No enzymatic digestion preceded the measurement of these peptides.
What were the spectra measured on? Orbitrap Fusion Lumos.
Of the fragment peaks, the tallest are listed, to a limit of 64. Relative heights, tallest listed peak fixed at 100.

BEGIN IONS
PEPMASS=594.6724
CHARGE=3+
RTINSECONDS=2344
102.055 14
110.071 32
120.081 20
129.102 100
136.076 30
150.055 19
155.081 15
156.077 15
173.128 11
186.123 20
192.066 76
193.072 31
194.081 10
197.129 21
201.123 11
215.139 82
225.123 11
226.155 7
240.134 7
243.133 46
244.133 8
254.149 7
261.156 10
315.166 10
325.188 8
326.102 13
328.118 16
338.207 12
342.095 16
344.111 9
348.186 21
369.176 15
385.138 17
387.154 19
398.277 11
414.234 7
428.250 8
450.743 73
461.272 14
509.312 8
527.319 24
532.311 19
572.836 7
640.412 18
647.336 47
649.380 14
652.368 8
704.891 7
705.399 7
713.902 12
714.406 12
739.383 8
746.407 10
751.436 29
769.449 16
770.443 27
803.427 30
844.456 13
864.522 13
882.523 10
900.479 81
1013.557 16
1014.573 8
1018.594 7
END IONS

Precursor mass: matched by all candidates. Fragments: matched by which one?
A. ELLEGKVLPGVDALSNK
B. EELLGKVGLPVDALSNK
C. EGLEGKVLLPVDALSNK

A; ELLEGKVLPGVDALSNK. The b and y ion matches total 16 for A, 9 for B and 6 for C.

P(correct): 99%
Interpreted peaks: 102.055 a1; 129.102 y1-H2O; 155.081 int PG; 173.128 int LS-CO; 186.123 int GK; 201.123 int LS; 215.139 a2; 225.123 b2-H2O; 243.133 b2; 244.133 y2-NH3; 254.149 int PGV; 261.156 y2; 315.166 y6-H2O^2+; 338.207 b3-H2O; 348.186 y3; 369.176 int PGVD; 398.277 int GKVL; 414.234 int EGKV; 428.250 int LEGK; 450.743 y9^2+; 461.272 y4; 532.311 y5; 647.336 y6; 649.380 y13^2+; 652.368 b6-H2O; 704.891 y14-H2O^2+; 705.399 y14-H2O^2+ isotope; 713.902 y14^2+; 714.406 y14^2+ isotope; 746.407 y7; 751.436 b7-H2O; 769.449 b7; 770.443 y15^2+; 803.427 y8; 864.522 b8-H2O; 882.523 b8; 900.479 y9; 1013.557 y10; 1018.594 b10-H2O